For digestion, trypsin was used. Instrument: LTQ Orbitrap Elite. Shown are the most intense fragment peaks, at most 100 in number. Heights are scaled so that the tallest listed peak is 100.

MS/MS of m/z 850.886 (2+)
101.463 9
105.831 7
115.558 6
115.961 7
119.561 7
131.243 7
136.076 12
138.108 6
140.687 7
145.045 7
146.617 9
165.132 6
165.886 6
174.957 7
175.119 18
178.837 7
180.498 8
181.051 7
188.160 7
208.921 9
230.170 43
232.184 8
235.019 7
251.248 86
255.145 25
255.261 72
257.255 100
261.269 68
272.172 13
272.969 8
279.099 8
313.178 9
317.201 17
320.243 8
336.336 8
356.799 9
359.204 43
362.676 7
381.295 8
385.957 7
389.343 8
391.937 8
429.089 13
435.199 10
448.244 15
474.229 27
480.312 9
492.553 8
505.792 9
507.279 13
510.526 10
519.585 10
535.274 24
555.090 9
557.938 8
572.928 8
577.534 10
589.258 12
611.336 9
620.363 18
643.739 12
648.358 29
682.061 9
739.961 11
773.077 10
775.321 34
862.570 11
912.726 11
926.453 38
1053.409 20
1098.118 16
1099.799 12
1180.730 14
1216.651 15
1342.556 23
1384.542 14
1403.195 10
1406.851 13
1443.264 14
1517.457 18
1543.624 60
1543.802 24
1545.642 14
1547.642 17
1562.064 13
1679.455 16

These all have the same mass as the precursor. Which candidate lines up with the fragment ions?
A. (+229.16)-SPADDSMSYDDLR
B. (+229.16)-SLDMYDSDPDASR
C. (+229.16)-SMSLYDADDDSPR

C
Matched b and y ions: 3 for A, 3 for B and 13 for C.

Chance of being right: 99%
Assignments:
y1	175.12
y2	272.17
y3	359.20
y4	474.23
y5	589.26
y7	775.32
y9	1053.41
b1	317.20
b2	448.24
b3	535.27
b4	648.36
b6	926.45
b10	1342.56
y2-NH3	255.15
a3	507.28
a4	620.36
Y immonium	136.08
whole tag	230.17